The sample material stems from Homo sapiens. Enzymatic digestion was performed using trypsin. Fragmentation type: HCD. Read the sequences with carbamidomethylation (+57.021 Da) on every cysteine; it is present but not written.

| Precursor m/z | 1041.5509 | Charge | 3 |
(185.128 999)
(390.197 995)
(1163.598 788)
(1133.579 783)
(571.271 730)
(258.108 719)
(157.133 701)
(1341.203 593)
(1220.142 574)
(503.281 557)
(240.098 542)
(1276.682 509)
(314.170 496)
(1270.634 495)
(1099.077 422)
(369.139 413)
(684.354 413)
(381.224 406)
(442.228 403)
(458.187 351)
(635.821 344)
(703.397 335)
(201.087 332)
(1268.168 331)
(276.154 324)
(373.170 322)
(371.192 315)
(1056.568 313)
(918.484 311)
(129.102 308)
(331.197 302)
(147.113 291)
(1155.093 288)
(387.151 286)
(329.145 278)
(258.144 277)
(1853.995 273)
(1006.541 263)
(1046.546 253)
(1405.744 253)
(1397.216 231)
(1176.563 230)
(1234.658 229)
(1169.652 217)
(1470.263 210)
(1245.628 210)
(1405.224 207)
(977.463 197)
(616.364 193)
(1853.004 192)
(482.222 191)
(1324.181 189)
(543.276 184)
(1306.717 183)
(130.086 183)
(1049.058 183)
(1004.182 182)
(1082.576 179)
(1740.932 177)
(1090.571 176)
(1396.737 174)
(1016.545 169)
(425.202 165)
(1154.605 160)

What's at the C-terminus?
K (lysine).

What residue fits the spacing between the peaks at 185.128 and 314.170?
The step is 129.042; glutamate (E) has residue mass 129.043 and matches it.

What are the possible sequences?
LAEQELIETSERVQLLHSQNTSLINQ[Deamidated]K (prob. 98%)

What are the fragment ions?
[(129.10, "y1-H2O"), (130.09, "y1-NH3"), (147.11, "y1"), (157.13, "a2"), (185.13, "b2"), (201.09, "AE internal"), (240.10, "EQ-H2O internal"), (258.11, "EQ internal"), (258.14, "y2-H2O"), (276.15, "y2"), (314.17, "b3"), (329.15, "AEQ internal"), (369.14, "EQE-H2O internal"), (371.19, "QEL internal"), (373.17, "y3-NH3"), (387.15, "EQE internal"), (390.20, "y3"), (425.20, "b4-NH3"), (442.23, "b4"), (458.19, "AEQE internal"), (503.28, "y4"), (543.28, "a5"), (571.27, "b5"), (616.36, "y5"), (635.82, "y11^2"), (684.35, "b6"), (703.40, "y6"), (918.48, "y8"), (1046.55, "y9"), (1090.57, "y19-NH3^2"), (1099.08, "y19^2"), (1133.58, "y10"), (1154.61, "y20-H2O^2"), (1155.09, "y20-NH3^2"), (1163.60, "y20^2"), (1220.14, "y21^2"), (1245.63, "b22-NH3^2"), (1268.17, "y22-NH3^2"), (1270.63, "y11"), (1276.68, "y22^2"), (1341.20, "y23^2"), (1405.22, "y24^2"), (1853.00, "b16"), (1854.00, "b16 13C")]

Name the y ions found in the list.
y1, y2, y3, y4, y5, y6, y8, y9, y10, y11, y19, y20, y21, y22, y23 and y24.

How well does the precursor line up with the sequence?
Taking 1041.5491 as the calculated m/z, the error equals +1.7 ppm.

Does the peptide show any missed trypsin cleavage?
1 found, after R12.